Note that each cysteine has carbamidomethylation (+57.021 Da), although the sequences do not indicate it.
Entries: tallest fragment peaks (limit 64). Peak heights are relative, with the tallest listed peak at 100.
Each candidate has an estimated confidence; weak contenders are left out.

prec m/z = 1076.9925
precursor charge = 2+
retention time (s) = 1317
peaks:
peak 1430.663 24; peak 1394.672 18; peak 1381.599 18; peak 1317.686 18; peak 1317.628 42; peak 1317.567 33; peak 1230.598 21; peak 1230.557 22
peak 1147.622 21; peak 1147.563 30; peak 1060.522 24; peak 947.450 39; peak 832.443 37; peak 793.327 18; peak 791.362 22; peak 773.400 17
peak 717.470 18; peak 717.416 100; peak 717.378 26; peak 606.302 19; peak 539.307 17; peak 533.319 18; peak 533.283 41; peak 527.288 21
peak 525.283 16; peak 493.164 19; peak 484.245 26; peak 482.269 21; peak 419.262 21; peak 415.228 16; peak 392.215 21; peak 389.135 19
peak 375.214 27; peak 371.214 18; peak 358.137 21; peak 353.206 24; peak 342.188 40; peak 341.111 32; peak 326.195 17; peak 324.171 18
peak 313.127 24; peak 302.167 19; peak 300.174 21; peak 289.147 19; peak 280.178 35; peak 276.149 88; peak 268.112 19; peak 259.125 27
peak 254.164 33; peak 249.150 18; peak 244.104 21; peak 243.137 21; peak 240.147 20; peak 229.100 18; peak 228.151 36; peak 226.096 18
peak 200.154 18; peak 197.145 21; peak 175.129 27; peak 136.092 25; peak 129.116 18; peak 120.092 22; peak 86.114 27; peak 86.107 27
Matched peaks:
302.167 internal STL
324.171 b3-H2O
342.188 b3
358.137 internal NNE
533.283 y4
717.416 y6
832.443 y7
947.450 y8
1060.522 y9
1147.563 y10
1230.598 y11-CH4SO
1317.628 y12-CH4SO
1381.599 y12
Best hit: INNESTLSM(+15.99)SIDDAINLMR (90%)
Error: -20.2 ppm; Explained intensity: 27%; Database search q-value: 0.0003; Measured neutral mass: 2151.970 Da

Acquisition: Experimental condition: organism: Helicobacter pylori. Protease: trypsin.